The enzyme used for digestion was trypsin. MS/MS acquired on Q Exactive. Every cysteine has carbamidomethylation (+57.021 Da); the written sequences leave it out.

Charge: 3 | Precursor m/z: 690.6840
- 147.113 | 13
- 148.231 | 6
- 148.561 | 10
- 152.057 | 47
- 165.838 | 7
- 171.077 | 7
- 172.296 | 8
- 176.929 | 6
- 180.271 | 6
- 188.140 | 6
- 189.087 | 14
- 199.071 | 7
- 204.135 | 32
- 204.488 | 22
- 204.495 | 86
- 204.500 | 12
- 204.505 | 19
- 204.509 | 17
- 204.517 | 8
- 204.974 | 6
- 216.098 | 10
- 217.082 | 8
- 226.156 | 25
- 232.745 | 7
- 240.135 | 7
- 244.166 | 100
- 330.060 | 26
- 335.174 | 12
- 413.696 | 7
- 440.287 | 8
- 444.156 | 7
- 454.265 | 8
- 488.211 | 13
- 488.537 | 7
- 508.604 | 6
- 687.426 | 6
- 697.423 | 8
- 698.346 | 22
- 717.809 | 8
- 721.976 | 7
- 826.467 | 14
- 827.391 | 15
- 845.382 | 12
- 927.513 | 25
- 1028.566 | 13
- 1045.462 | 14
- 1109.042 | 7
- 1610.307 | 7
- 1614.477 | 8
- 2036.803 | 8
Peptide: SEDRPIESQTTEEKPVPK
Match probability: 0.99
Alternatives: none close
Cleavages seen: 11 of 17
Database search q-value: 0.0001
Precursor neutral mass: 2069.030 Da
Residues the ladder does not order: S1-E2, D3-R4, P5-I6, S8-Q9, E13-K14, P15-V16
Fragment ions: 244.166 y2; 226.156 y2-H2O; 927.513 y8; 698.346 b6; 827.391 b7; 189.087 a2; 826.467 y7; 488.211 b4; 1028.566 y9; 147.113 y1; 217.082 b2; 440.287 y4; 454.265 EKPV internal; 697.423 y6; 199.071 b2-H2O